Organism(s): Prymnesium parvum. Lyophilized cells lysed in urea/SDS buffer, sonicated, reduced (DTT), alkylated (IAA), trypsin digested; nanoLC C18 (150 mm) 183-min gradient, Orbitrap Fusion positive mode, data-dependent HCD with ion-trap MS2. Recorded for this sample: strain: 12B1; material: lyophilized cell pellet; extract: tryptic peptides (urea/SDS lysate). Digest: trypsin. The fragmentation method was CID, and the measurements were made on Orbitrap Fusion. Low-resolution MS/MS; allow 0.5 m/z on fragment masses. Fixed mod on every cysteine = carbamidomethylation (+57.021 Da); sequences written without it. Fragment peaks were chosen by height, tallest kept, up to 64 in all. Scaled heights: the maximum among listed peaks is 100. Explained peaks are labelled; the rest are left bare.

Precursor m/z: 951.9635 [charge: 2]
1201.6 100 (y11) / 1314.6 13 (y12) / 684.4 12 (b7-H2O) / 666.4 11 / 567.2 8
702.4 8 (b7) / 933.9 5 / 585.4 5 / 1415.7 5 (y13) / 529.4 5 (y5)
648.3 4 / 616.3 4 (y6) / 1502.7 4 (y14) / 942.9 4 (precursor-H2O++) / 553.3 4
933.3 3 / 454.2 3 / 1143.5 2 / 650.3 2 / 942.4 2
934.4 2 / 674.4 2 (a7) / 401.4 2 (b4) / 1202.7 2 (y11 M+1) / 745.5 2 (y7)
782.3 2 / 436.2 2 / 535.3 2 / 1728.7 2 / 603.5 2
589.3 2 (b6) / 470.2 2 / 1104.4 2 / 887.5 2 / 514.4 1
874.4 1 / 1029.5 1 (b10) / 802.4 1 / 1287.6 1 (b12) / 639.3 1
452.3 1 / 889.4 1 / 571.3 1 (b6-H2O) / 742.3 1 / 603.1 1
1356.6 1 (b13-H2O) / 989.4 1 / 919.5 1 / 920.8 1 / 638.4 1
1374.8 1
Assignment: VSLTSTLPDDEESPSVAR
Assignment confidence: 99%
Other contenders: none close
Elemental formula: C79H131N21O33; Calculated monoisotopic mass: 1901.9218 Da; Mass error: -4.9 ppm; Bond coverage: 8 of 17; Organism: Prymnesium parvum; Observed mass: 1901.912 Da